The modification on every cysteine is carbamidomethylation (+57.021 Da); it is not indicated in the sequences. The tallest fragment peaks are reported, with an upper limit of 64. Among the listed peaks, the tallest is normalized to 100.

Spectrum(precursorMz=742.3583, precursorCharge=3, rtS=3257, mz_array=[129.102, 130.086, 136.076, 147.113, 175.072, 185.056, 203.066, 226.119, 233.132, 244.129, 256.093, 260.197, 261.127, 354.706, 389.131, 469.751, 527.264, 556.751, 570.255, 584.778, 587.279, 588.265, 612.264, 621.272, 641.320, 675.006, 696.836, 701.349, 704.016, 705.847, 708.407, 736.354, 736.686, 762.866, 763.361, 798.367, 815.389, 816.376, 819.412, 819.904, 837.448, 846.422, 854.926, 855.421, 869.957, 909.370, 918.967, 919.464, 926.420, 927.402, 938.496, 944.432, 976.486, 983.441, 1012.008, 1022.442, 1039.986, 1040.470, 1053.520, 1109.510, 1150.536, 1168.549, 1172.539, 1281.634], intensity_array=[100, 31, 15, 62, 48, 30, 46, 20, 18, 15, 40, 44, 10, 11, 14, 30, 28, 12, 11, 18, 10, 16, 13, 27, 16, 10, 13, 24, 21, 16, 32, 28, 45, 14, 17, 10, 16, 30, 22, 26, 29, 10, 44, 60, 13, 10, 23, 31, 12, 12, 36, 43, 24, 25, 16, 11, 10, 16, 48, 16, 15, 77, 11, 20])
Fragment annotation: y1-H2O at 129.102; y9 at 1168.549; y1 at 147.113; y14^2+ 13C at 855.421; a2 at 175.072; y8 at 1053.520; b2 at 203.066; precursor-NH3^3+ at 736.686; y2 at 260.197; y14^2+ at 854.926; b9 at 944.432; b3-H2O at 256.093; y7 at 938.496; y5 at 708.407; y1-NH3 at 130.086; y15^2+ 13C at 919.464; y7^2+ at 469.751; b8 at 816.376; b2-H2O at 185.056; y6 at 837.448; y8^2+ at 527.264; precursor-H2O^3+ at 736.354; b17^2+ at 983.441; y16^2+ at 976.486; b7 at 701.349; y15^2+ at 918.967; y13^2+ at 819.412; y18^3+ at 704.016; y10 at 1281.634; y9^2+ at 584.778; y12^2+ 13C at 763.361; b6 at 588.265; y10^2+ at 641.320; y17^2+ at 1012.008; internal N[Deamidated]K at 244.129; immonium Y at 136.076; y9-H2O at 1150.536; y12^2+ at 762.866; b4 at 389.131; y11-NH3^2+ at 696.836; b9-H2O at 926.420; b9-NH3 at 927.402; b6-H2O at 570.255; y5^2+ at 354.706; b11 at 1172.539; y17^3+ at 675.006; b18^2+ at 1039.986; b8-H2O at 798.367
Peptide call: DSAN[Deamidated]KALDQLDDTEYRELK
Confidence: 95%
Lower-ranked matches: none close
Modified residues: deamidation on N4 | Theoretical neutral mass: 2224.0495 Da | Cleavages seen: 16 of 18 | Protein: Apolipoprotein A-I (LOC127362115, A0A8P4GDQ8) | Residues: 45-63 | Protein's organism: Dicentrarchus labrax | Residues the ladder does not order: Y15-E17

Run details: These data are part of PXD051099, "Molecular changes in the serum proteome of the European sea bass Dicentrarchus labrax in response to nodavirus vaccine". The sample originates from Dicentrarchus labrax. Recorded for this sample: material: blood serum. Protein cleavage by trypsin. Acquisition instrument: Orbitrap Exploris 480.